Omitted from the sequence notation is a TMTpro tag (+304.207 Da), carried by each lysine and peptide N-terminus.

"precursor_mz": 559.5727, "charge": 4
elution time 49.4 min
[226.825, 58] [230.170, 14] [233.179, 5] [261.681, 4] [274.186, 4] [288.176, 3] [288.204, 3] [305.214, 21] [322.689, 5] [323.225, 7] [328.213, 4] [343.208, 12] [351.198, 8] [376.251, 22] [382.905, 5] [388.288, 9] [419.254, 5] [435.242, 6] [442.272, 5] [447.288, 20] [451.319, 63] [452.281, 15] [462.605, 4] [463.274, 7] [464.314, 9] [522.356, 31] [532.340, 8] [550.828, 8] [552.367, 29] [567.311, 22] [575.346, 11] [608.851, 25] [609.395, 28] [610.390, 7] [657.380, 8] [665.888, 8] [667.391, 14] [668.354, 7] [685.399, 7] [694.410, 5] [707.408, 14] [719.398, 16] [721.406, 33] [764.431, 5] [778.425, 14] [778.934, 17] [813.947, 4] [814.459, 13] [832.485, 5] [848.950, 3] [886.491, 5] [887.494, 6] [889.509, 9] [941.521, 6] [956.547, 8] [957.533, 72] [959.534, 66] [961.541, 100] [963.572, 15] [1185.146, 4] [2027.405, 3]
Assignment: AAQSGLLRDPQNASAK
Certainty: secure
Chemical formula: C83[13C]14H165N25[15N]4O30
Error: -0.5 ppm
Backbone bonds with an ion: 12 of 15
Taxon: Bdellovibrio bacteriovorus
Precursor neutral mass: 2234.262 Da
Order taken from the database: S4-G5, L7-D9
Assignments: 261.681 y2^2 | 305.214 whole tag | 376.251 b1 | 447.288 b2 | 451.319 y1 | 522.356 y2 | 575.346 b3 | 608.851 b9^2 | 657.380 b10^2 | 719.398 b5 | 721.406 b11^2 | 778.425 b12^2 | 778.934 y12-NH3^2 | 813.947 b13^2 | 832.485 b6 | 848.950 b14-NH3^2 | 886.491 y14-NH3^2

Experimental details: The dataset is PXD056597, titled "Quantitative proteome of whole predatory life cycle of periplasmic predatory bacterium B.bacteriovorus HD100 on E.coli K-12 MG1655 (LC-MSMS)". The biological material was derived from Bdellovibrio bacteriovorus HD100. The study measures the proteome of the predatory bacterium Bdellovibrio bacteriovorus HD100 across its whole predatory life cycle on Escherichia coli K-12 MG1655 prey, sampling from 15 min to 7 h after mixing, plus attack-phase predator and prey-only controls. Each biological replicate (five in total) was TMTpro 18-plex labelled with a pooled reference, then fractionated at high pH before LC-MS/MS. Conditions of this sample: strain: HD100 and K-12 MG1655; material: cell pellet; genotype: wild type; medium: Ca/HEPES buffer. Digestion was done with trypsin. Source instrument: Orbitrap Fusion Lumos.